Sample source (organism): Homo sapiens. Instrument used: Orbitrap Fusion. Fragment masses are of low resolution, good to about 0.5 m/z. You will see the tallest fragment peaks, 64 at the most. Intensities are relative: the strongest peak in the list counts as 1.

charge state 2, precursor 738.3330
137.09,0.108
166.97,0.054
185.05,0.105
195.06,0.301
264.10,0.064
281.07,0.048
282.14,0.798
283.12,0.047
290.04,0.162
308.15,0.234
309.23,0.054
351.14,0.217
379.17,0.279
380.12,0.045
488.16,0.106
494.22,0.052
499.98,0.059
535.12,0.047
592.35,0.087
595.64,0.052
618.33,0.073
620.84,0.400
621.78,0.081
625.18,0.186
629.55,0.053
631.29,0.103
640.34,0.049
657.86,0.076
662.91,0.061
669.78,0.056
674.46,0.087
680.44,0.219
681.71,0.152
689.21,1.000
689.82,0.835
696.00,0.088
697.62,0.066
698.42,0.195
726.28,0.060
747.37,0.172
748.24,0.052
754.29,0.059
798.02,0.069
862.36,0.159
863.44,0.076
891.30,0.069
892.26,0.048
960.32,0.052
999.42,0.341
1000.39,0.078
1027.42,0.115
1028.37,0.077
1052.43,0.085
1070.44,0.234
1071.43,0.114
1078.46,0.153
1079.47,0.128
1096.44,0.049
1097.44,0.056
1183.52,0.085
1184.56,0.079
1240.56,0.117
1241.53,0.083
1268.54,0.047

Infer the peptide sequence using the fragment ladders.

Precursor at m/z 738.3330 and 2+, hence neutral mass 1474.651 Da.

y series (read from the C-terminus; start 19.018, water plus a proton):
y? 185.05: +166.03 = a gap that this step does not resolve
y? 282.14: +97.09 = P
y? 960.32: +678.18 = a gap that this step does not resolve
y? 1097.44: +137.12 = H
Subtract the last y ion from the whole peptide (MH+): 378.22 = a gap that this step does not resolve

b series | from N-terminus | start H+ (1.007):
b2 195.06: +194.05 = tentatively G + H, or P + P, order unknown
b3 308.15: +113.09 = L/I
b4 379.17: +71.02 = A
b6 631.29: +252.12 = tentatively D + H, order unknown
b8 891.30: +260.01 = tentatively E + M, or F + L/I, or L/I + M(+15.99), or P + Y, order unknown
b? 1027.42: +136.12 = a gap that this step does not resolve
What remains between the final b ion and the whole peptide (MH+, less water)? 430.23 = a gap that this step does not resolve

Across the two ladders, b 631.29 to the complement of y 960.32: 114.94 = D
Across the two ladders, b 1027.42 to the complement of y 282.14: 167.11 = a gap that this step does not resolve

The steps fix [194.05]LAHD[260.01][136.12][167.11]P[166.03], where a mass stands for residues that they leave open. L stands for leucine or isoleucine, which have the same mass.

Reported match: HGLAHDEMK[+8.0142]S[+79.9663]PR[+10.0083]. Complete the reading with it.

The gap of 194.05 is HG, calculated 194.080.
The gap of 260.01 is EM, calculated 260.083.
The gap of 136.12 is K[+8.0142], calculated 136.109.
The gap of 167.11 is S[+79.9663], calculated 166.998.
The gap of 166.03 is R[+10.0083], calculated 166.109.
Calculated mass 1474.651 Da; observed 1474.651 Da.

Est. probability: 99%
Fragment ions: y(1) at 185.05, y(2) at 282.14, y(7) at 960.32, y(8) at 1097.44, y(11)^2 at 669.78, b(2) at 195.06, b(3) at 308.15, b(4) at 379.17, b(6) at 631.29, b(8) at 891.30, b(9) at 1027.42, y(2)-H2O at 264.10, y(5)-H3PO4 at 618.33, y(6)-H3PO4 at 747.37, y(7)-H3PO4 at 862.36, y(8)-H3PO4 at 999.42, y(9)-H3PO4 at 1070.44, y(10)-H3PO4 at 1183.52, y(10)-H3PO4^2 at 592.35, y(11)-H3PO4 at 1240.56, y(11)-H3PO4^2 at 620.84, b(3)-H2O at 290.04, b(10)-H3PO4 at 1096.44, a(2) at 166.97, a(5) at 488.16, y(3)-H3PO4 or a(4) at 351.14, precursor-H3PO4^2 at 689.21, b(4)+i at 380.12, y(6)-H3PO4+i at 748.24, b(8)+i at 892.26, y(8)-H3PO4+i at 1000.39, b(9)+i at 1028.37, y(9)-H3PO4+i at 1071.43, y(10)-H3PO4+i at 1184.56, y(11)-H3PO4+i at 1241.53